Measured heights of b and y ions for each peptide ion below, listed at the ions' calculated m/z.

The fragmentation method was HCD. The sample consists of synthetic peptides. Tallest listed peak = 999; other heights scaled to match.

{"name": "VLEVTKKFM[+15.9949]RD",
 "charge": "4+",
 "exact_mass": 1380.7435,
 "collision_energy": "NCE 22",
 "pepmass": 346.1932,
 "mz_values": [428.23,520.78,585.30,471.25,390.54,420.72,347.52,584.25,213.16,712.34,342.20],
 "intensity_values": [999,509,280,130,90,40,30,30,20,20,10],
 "annotation": ["y10+++","y8++","y9++","y7++","y9+++","y6++","y8+++","y4+","b2+","y5+","b3+"]}

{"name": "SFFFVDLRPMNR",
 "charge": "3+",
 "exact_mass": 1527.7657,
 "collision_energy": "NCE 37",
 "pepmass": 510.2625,
 "mz_values": [393.72,647.84,517.26,574.31,235.11,175.12,500.77,451.24,259.13,337.18,382.18,289.16,721.37,786.44,901.47],
 "intensity_values": [999,619,300,300,180,160,100,80,20,20,20,10,10,10,10],
 "annotation": ["y6++","y10++","y4+","y9++","b2+","y1+","y8++","y7++","y4++","y5++","b3+","y2+","y11++","y6+","y7+"]}

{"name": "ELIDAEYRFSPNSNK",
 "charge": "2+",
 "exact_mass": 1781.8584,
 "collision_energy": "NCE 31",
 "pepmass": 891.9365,
 "mz_values": [243.13,1427.66,1224.59,656.82,559.28,770.87,1312.63,1112.55,147.11,261.16,348.19,1540.74,1241.59,1435.69,827.42,714.33,793.38,1137.56,556.78,1522.72,1636.76,990.49,471.24,646.32,949.48],
 "intensity_values": [999,609,529,440,420,400,350,310,270,270,270,250,220,210,170,150,140,130,120,120,120,110,100,100,90],
 "annotation": ["b2+","y12+","b10+","y11++","y5+","y13++","y11+","y9+","y1+","y2+","y3+","y13+","y10+","b12+","y14++","y12++","y7+","b9+","y9++","b13+","b14+","b8+","b4+","y6+","y8+"]}

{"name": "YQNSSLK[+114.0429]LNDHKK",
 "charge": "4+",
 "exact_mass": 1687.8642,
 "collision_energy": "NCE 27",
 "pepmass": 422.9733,
 "mz_values": [498.78,555.32,642.36,292.13,598.84,377.71,206.64,641.34,412.27,754.42,147.11,406.17,493.20,527.29,580.24,275.21,370.55,428.57,699.38,466.59,509.27,399.56,321.17],
 "intensity_values": [999,509,490,460,360,270,240,240,210,190,170,160,130,120,110,100,80,80,80,70,70,60,40],
 "annotation": ["y7++","y8++","y10++","b2+","y9++","y6++","y3++","y5+","y3+","y6+","y1+","b3+","b4+","y4+","b5+","y2+","y8+++","y10+++","y11++","y11+++","y12+++","y9+++","y5++"]}

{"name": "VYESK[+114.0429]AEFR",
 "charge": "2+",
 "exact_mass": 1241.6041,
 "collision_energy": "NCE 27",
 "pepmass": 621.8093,
 "mz_values": [980.48,851.44,572.28,263.14,522.27,764.40,322.19,1143.54,490.74,392.18,451.23,426.22,175.12,721.35,921.43,792.39,382.71,1068.50,479.21],
 "intensity_values": [999,589,450,390,260,170,160,160,120,100,100,70,50,40,40,30,20,20,10],
 "annotation": ["y7+","y6+","y8++","b2+","y4+","y5+","y2+","y8+","y7++","b3+","y3+","y6++","y1+","b5+","b7+","b6+","y5++","b8+","b4+"]}

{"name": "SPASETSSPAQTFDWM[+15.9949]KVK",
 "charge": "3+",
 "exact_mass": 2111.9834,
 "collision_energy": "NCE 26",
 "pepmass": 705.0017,
 "mz_values": [929.44,964.96,821.40,185.09,256.13,885.92,770.88,683.84,822.42,727.36,1070.53,969.49,343.16,707.39,147.11,472.20,747.32,573.25,915.41,1366.68,246.18,354.20,535.77,660.28,1198.59,374.28,599.80],
 "intensity_values": [999,774,677,548,516,419,387,354,354,226,226,193,161,161,129,129,129,97,97,97,64,64,64,64,64,32,32],
 "annotation": ["y16++","y17++","y14++","b2+","b3+","y15++","y13++","y11++","y6+","y12++","y8+","y7+","b4+","y5+","y1+","b5+","b8+","b6+","b10+","y11+","y2+","y5++","y8++","b7+","y9+","y3+","y9++"]}

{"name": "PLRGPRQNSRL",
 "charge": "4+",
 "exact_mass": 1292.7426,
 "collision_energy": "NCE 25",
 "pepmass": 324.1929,
 "mz_values": [399.57,361.88,464.26,375.24,388.22,403.24,435.75,489.28,339.21],
 "intensity_values": [999,300,40,30,20,20,20,20,10],
 "annotation": ["y10+++","y9+++","y8++","y3+","b10+++","b7++","y7++","y4+","b6++"]}

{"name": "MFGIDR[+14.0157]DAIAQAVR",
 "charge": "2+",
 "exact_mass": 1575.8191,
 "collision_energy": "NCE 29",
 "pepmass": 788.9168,
 "mz_values": [507.30,728.44,849.39,175.12,1402.71,843.47,1303.65,544.32,652.33,1104.55,649.86,616.81,1232.61,274.19,336.14,657.40],
 "intensity_values": [999,410,370,330,300,160,120,100,100,70,60,50,50,40,40,30],
 "annotation": ["y9++","y7+","b7+","y1+","b13+","y8+","b12+","y5+","b12++","b10+","y12++","b11++","b11+","y2+","b3+","y6+"]}

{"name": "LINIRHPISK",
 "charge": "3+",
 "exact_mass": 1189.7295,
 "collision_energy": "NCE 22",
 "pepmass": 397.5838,
 "mz_values": [482.79,539.33,222.64,227.18,234.14,444.28,747.46,374.23,425.77,147.11,522.82,610.40,347.23,369.22,479.30,341.22,844.52],
 "intensity_values": [999,689,170,90,90,90,90,60,50,40,30,30,20,20,20,10,10],
 "annotation": ["y8++","y9++","y4++","b2+","y2+","y4+","b6+","b6++","y7++","y1+","b9++","b5+","y3+","y6++","b8++","b3+","b7+"]}